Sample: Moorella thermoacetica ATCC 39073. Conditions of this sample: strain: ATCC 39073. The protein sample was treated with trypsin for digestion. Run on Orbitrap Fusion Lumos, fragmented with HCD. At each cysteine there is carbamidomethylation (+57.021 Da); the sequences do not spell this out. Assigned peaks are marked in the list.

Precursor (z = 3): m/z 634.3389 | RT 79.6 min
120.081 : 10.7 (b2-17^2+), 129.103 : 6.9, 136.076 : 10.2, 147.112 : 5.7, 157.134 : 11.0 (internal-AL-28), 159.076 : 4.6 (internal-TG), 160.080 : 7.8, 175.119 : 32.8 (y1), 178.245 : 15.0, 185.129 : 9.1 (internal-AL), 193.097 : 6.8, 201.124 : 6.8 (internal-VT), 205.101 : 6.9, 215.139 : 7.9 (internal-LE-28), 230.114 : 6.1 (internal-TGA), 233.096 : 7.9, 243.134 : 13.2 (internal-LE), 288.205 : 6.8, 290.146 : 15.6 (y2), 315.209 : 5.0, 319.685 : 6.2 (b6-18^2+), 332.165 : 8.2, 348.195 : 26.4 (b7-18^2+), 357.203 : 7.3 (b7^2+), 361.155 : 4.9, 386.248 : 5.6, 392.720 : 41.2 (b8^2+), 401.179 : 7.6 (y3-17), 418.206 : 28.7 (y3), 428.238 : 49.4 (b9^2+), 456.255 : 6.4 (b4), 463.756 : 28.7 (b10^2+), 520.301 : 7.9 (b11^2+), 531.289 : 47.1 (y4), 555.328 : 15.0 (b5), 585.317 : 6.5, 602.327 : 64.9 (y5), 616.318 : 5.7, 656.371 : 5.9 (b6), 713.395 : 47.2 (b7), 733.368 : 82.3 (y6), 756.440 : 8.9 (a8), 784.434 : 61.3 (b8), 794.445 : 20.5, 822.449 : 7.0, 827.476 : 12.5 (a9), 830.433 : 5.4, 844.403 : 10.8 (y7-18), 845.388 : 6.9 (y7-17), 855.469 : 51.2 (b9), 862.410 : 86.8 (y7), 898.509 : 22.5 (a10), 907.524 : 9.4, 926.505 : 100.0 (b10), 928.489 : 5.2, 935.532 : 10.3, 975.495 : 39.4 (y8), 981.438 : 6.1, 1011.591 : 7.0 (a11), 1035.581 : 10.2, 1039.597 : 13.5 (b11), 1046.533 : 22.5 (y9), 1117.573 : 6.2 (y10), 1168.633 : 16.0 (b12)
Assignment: RVEAVTGAAALEMALQDR
P(correct): 99%
Error: +5.9 ppm
Share of listed intensity explained: 85%
Backbone bonds with an ion: 14 of 17
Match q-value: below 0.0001
Precursor neutral mass: 1899.995 Da
Order taken from the database: R1-A4